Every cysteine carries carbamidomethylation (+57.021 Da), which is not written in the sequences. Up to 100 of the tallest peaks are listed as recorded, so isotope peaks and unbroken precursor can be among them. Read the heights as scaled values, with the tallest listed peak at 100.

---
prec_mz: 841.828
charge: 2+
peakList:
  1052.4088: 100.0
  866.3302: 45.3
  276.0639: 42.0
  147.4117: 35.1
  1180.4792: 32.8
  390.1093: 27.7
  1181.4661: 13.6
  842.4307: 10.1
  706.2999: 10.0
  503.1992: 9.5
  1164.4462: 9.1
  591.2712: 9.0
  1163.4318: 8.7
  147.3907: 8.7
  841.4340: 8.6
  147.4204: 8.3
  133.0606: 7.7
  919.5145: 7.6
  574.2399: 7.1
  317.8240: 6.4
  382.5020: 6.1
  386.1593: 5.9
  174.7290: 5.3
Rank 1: DCNLQWCDQQCR
Match confidence: 0.99
Competing matches: none close
Modifications: only the fixed ones; Calculated monoisotopic mass: 1681.6395 Da; Source protein: Tenascin-like isoform X1 (LOC113507201, A0A7E5WYC5); Position in protein: 195-206; Protein's organism: Trichoplusia ni; Neutral mass: 1681.641 Da; Specificity: one end was not made by the enzyme
Peak assignments: y7 (1052.4088) | y6 (866.3302) | b2 (276.0639) | y8 (1180.4792) | b3 (390.1093) | y5 (706.2999) | b4 (503.1992) | y4 (591.2712) | y8-17 (1163.4318) | y4-17 (574.2399)

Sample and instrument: The study's record names Spodoptera frugiperda and Trichoplusia ni. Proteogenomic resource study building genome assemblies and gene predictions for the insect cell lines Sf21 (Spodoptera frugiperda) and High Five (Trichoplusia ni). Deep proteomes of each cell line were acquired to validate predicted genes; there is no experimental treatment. The peptides result from digestion with trypsin. Fragments with a clear isotope pattern were recalculated as singly charged ions.